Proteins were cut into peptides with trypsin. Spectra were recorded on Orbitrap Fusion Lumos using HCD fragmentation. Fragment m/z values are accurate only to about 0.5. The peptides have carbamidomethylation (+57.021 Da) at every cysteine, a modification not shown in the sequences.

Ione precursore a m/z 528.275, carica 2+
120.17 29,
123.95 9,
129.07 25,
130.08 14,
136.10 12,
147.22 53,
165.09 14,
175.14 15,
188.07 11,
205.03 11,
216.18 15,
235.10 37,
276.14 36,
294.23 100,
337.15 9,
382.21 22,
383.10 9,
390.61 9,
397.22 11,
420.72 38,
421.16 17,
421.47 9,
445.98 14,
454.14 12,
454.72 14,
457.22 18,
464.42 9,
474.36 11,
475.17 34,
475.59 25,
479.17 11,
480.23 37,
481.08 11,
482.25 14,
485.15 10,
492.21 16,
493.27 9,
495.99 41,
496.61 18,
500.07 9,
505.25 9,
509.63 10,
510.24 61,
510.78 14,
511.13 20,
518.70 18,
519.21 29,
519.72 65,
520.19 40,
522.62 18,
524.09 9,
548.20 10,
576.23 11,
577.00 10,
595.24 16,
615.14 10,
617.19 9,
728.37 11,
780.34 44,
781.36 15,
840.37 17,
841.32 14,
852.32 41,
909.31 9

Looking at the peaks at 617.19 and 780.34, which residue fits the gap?
The step is 163.15; tyrosine (Y) has residue mass 163.06 and matches it.

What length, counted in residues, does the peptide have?
A total of 8 residues.

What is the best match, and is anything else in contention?
FQYHPHVK - near certain

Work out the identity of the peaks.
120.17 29 unassigned,
123.95 9 unassigned,
129.07 25 y(1)-H2O,
130.08 14 unassigned,
136.10 12 imm(Y),
147.22 53 y(1),
165.09 14 unassigned,
175.14 15 unassigned,
188.07 11 unassigned,
205.03 11 unassigned,
216.18 15 unassigned,
235.10 37 unassigned,
276.14 36 b(2),
294.23 100 unassigned,
337.15 9 unassigned,
382.21 22 unassigned,
383.10 9 unassigned,
390.61 9 unassigned,
397.22 11 unassigned,
420.72 38 unassigned,
421.16 17 b(3)-H2O,
421.47 9 unassigned,
445.98 14 unassigned,
454.14 12 unassigned,
454.72 14 unassigned,
457.22 18 unassigned,
464.42 9 unassigned,
474.36 11 unassigned,
475.17 34 unassigned,
475.59 25 unassigned,
479.17 11 unassigned,
480.23 37 y(4),
481.08 11 y(4) iso1,
482.25 14 unassigned,
485.15 10 unassigned,
492.21 16 unassigned,
493.27 9 unassigned,
495.99 41 unassigned,
496.61 18 unassigned,
500.07 9 unassigned,
505.25 9 unassigned,
509.63 10 unassigned,
510.24 61 unassigned,
510.78 14 unassigned,
511.13 20 unassigned,
518.70 18 unassigned,
519.21 29 unassigned,
519.72 65 parent-H2O^2+,
520.19 40 parent-NH3^2+,
522.62 18 unassigned,
524.09 9 unassigned,
548.20 10 unassigned,
576.23 11 b(4),
577.00 10 unassigned,
595.24 16 unassigned,
615.14 10 unassigned,
617.19 9 y(5),
728.37 11 unassigned,
780.34 44 y(6),
781.36 15 y(6) iso1,
840.37 17 unassigned,
841.32 14 unassigned,
852.32 41 unassigned,
909.31 9 b(7)

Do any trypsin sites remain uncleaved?
No.